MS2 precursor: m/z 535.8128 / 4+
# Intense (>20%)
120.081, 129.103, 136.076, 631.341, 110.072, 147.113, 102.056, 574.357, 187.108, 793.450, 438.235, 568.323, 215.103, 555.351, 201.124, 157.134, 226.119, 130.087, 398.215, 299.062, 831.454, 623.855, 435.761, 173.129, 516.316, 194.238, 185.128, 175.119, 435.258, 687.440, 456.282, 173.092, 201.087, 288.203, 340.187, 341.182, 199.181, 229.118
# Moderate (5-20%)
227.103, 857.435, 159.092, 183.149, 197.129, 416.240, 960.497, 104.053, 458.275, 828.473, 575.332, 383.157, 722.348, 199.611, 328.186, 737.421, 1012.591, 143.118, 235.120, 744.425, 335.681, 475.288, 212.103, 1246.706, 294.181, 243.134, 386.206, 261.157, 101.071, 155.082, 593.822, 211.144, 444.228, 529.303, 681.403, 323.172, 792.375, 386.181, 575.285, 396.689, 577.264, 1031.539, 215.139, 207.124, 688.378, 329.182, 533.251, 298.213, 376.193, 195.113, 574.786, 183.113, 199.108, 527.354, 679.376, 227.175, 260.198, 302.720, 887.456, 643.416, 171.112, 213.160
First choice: KIDVVPIEPHALFLGIHGGK
P(correct): 99%
Calculated mass: 2139.2204 Da
Precursor mass error: +0.8 ppm
Cleavages seen: 12 of 19
Precursor neutral mass: 2139.222 Da
Peak annotations: y1 (147.113); y3 (261.157); y4 (398.215); y4(2+) (199.611); y6 (568.323); y7 (681.403); y8 (828.473); y10 (1012.591); y11(2+) (575.332); y12 (1246.706); y12(2+) (623.855); y12(3+) (416.240); y13(2+) (688.378); y15(2+) (793.450); y15(3+) (529.303); b4 (456.282); b5 (555.351); y1-18 (129.103); y1-17 (130.087); y2-17 (187.108); y13-18(2+) (679.376); b3-17 (340.187); a5 (527.354); IDV internal (328.186); immonium E (102.056); immonium H (110.072); immonium F (120.081)

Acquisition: The sample originates from Homo sapiens. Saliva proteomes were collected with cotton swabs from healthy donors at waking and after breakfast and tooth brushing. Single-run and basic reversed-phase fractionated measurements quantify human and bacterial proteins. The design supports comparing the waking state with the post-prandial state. Recorded for this sample: material: saliva; clinical group: healthy; fraction: 7. How were the ions fragmented? By HCD.